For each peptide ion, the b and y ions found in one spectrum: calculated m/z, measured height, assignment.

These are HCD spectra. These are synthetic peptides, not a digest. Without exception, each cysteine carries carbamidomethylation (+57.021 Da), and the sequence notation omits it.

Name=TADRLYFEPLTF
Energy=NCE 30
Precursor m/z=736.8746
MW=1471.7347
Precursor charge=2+
{166.086, 180} y1
{173.092, 30} b2
{267.134, 580} y2
{380.218, 20} y3
{434.222, 20} b7(2+)
{444.220, 50} b4
{477.271, 230} y4
{498.743, 90} b8(2+)
{547.269, 210} b9(2+)
{557.304, 50} b5
{603.811, 30} b10(2+)
{606.313, 30} y5
{654.335, 70} b11(2+)
{720.367, 150} b6
{867.436, 200} b7
{996.479, 1000} b8
{1093.531, 20} b9
{1206.615, 370} b10
{1307.663, 20} b11
$$$$

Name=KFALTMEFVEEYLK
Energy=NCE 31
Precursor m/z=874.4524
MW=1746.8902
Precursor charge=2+
{147.113, 373} y1
{260.197, 387} y2
{276.171, 253} b2
{347.208, 253} b3
{423.260, 333} y3
{460.292, 320} b4
{534.283, 120} b9(2+)
{552.303, 320} y4
{561.340, 40} b5
{663.326, 53} b11(2+)
{681.345, 347} y5
{692.380, 147} b6
{780.414, 213} y6
{821.423, 187} b7
{927.482, 413} y7
{968.491, 173} b8
{1056.525, 387} y8
{1067.559, 200} b9
{1187.565, 480} y9
{1196.602, 173} b10
{1288.613, 1000} y10
{1325.645, 307} b11
{1401.697, 280} y11
{1472.734, 453} y12
{1488.708, 147} b12
{1601.792, 53} b13
{1619.803, 160} y13
$$$$

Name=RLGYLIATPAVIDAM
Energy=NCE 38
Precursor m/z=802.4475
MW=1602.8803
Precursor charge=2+
{150.058, 430} y1
{221.095, 250} y2
{336.122, 50} y3
{394.245, 140} b7(2+)
{444.769, 170} b8(2+)
{490.277, 70} b4
{493.295, 30} b9(2+)
{528.814, 80} b10(2+)
{603.361, 280} b5
{716.445, 400} b6
{787.482, 490} b7
{888.530, 970} b8
{1056.620, 1000} b10
{1155.688, 610} b11
{1268.772, 50} b12
{1383.799, 140} b13
$$$$

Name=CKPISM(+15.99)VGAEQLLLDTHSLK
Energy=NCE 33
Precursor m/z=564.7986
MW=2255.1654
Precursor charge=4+
{147.113, 370} y1
{260.197, 140} y2
{289.133, 180} b2
{347.229, 150} y3
{367.172, 70} b6(2+)
{407.227, 120} y7(2+)
{445.217, 160} b8(2+)
{463.769, 40} y8(2+)
{480.736, 70} b9(2+)
{484.288, 180} y4
{499.270, 210} b4
{545.257, 140} b10(2+)
{585.336, 510} y5
{609.286, 130} b11(2+)
{684.380, 50} y12(2+)
{700.362, 750} y6
{712.891, 200} y13(2+)
{733.337, 270} b6
{762.425, 170} y14(2+)
{813.446, 1000} y7
{926.531, 580} y8
{1039.615, 260} y9
$$$$

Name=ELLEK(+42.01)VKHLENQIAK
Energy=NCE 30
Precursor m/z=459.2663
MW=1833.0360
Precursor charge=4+
{147.113, 180} y1
{218.150, 210} y2
{243.134, 130} b2
{331.234, 90} y3
{408.235, 10} y7(2+)
{450.602, 160} y11(3+)
{459.293, 40} y4
{476.764, 70} y8(2+)
{493.616, 280} y12(3+)
{510.298, 80} b8(2+)
{531.310, 1000} y13(3+)
{540.812, 70} y9(2+)
{569.005, 20} y14(3+)
{573.336, 100} y5
{590.346, 80} y10(2+)
{631.361, 80} b10(2+)
{675.399, 340} y11(2+)
{688.383, 110} b11(2+)
{702.378, 60} y6
{739.920, 200} y12(2+)
{815.462, 60} y7
{952.521, 10} y8
$$$$

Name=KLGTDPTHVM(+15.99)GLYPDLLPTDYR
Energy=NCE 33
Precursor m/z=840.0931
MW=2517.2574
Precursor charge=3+
{175.119, 140} y1
{242.186, 70} b2
{299.208, 10} b3
{338.182, 1000} y2
{400.255, 10} b4
{425.725, 170} b8(2+)
{453.209, 40} y3
{475.259, 90} b9(2+)
{515.282, 170} b5
{545.282, 140} y9(2+)
{548.776, 150} b10(2+)
{577.287, 290} b11(2+)
{626.814, 20} y10(2+)
{633.829, 200} b12(2+)
{651.310, 650} y5
{683.356, 40} y11(2+)
{713.383, 70} b7
{715.361, 80} b13(2+)
{764.394, 140} y6
{821.401, 70} b15(2+)
{850.442, 80} b8
{877.478, 260} y7
{903.448, 20} y15(2+)
{949.510, 70} b9
{992.505, 100} y8
{1002.498, 30} y17(2+)
{1089.557, 560} y9
{1096.546, 10} b10
{1139.046, 20} y20(2+)
{1195.589, 10} y21(2+)
{1252.621, 100} y10
{1266.651, 20} b12
{1365.705, 30} y11
{1422.726, 20} y12
{1429.714, 10} b13
$$$$

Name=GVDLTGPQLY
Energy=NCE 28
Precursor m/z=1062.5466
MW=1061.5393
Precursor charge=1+
{182.081, 50} y1
{272.124, 100} b3
{295.165, 20} y2
{385.208, 50} b4
{423.224, 50} y3
{486.256, 150} b5
{520.277, 1000} y4
{543.277, 110} b6
{577.298, 590} y5
{640.330, 30} b7
{678.346, 280} y6
{768.389, 210} b8
{791.430, 60} y7
{881.473, 320} b9
{906.457, 20} y8
$$$$